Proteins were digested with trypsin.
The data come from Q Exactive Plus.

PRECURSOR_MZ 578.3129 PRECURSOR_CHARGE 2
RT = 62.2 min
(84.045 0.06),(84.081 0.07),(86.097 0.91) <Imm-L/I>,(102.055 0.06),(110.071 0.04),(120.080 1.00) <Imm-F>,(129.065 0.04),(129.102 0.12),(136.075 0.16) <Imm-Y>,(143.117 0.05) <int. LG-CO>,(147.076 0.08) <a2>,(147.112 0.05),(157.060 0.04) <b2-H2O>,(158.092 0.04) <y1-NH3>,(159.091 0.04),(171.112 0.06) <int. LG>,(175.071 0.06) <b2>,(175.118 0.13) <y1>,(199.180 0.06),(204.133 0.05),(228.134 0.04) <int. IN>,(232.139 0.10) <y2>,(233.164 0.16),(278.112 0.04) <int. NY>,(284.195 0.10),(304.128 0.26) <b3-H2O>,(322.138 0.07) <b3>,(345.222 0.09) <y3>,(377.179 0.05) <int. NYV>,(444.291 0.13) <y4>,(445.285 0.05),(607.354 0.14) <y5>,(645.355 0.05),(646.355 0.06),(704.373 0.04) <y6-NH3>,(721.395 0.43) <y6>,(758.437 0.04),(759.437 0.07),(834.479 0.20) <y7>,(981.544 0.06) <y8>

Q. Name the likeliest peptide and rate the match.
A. SSFINYVLGR
Match probability: 99%

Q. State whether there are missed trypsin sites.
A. No missed sites.